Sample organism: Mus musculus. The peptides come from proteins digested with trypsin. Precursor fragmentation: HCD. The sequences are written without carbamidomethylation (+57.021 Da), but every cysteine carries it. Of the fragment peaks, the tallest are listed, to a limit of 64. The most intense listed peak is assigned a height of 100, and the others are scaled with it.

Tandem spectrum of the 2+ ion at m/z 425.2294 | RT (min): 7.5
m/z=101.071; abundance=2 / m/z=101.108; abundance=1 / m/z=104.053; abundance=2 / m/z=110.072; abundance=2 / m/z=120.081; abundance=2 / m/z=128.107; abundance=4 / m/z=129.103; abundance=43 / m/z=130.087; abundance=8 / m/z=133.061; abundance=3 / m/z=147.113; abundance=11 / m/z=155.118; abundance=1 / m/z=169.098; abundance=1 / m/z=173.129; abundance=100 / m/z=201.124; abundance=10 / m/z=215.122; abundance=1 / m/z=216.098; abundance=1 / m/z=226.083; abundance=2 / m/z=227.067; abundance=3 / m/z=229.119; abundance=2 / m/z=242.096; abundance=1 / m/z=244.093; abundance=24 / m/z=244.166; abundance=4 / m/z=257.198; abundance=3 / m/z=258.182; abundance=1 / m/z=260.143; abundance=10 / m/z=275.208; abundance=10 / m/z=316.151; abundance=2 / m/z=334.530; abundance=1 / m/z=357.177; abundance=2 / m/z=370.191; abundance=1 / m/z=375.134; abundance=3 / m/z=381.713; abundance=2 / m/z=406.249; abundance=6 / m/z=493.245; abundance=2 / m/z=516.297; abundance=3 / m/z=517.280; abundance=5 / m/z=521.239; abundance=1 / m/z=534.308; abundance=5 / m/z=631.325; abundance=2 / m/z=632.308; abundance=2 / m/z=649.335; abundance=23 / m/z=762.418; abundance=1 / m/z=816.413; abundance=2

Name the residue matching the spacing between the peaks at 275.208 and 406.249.
Measured gap 131.041 versus residue mass 131.040: a match to methionine (M).

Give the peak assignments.
147.113 = y1+ +K | 275.208 = y2+ +K | 406.249 = y3+ +M | 534.308 = y4+ +Q | 649.335 = y5+ +D | 762.418 = y6+ +L | 381.713 = y6++ | 201.124 = b2+ +SL | 316.151 = b3+ +D | 129.103 = y1-H2O+ | 130.087 = y1-NH3+ | 257.198 = y2-H2O+ | 258.182 = y2-NH3+ | 516.297 = y4-H2O+ | 517.280 = y4-NH3+ | 631.325 = y5-H2O+ | 632.308 = y5-NH3+ | 173.129 = a2+ | 216.098 = internal-DQ-CO | 229.119 = internal-LD | 244.093 = internal-DQ | 260.143 = internal-MK | 357.177 = internal-LDQ | 375.134 = internal-DQM | 101.071 = Q immonium | 101.108 = K immonium | 104.053 = M immonium

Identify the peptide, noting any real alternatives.
1. SLDQMKK 99%

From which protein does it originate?
Protein diaphanous homolog 1 (Diaph1, O08808), residues 1041 to 1047.

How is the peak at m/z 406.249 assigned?
The signal at m/z 406.249 is annotated y3+: the last 3 residues (MKK), charge 1+.

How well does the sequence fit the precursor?
Error +2.0 ppm vs. calculated m/z 425.2286.